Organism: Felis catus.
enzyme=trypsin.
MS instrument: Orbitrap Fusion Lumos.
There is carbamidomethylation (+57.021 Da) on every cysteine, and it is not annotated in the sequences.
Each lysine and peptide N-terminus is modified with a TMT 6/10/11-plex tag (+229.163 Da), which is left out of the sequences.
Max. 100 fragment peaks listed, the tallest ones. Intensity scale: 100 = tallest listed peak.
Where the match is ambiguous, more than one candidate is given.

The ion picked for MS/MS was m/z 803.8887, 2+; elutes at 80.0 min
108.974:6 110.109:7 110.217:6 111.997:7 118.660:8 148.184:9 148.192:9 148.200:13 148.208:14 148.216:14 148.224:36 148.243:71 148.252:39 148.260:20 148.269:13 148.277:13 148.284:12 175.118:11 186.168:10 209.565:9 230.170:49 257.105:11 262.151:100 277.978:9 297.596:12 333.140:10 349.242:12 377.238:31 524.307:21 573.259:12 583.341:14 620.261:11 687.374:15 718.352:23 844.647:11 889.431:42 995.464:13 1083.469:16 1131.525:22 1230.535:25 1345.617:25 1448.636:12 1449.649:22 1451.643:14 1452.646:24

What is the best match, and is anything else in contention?
FFYSDQNVDSR
Probability: 99%
Other possibilities: none

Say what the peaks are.
175.118: y(1) | 230.170: whole tag | 262.151: y(2) | 349.242: a(1) | 377.238: b(1) | 524.307: b(2) | 573.259: y(5)-NH3 | 687.374: b(3) | 718.352: y(6) | 889.431: b(5) | 1083.469: y(9) | 1131.525: b(7) | 1230.535: y(10) | 1345.617: b(9)

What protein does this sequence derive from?
Talin 1 (TLN1, A0ABI7X3Y4), residues 197 to 207; number of other genes with the same peptide: 1.

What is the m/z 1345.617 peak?
m/z 1345.617 corresponds to b(9), i.e. the first 9 residues (FFYSDQNVD), charge 1+.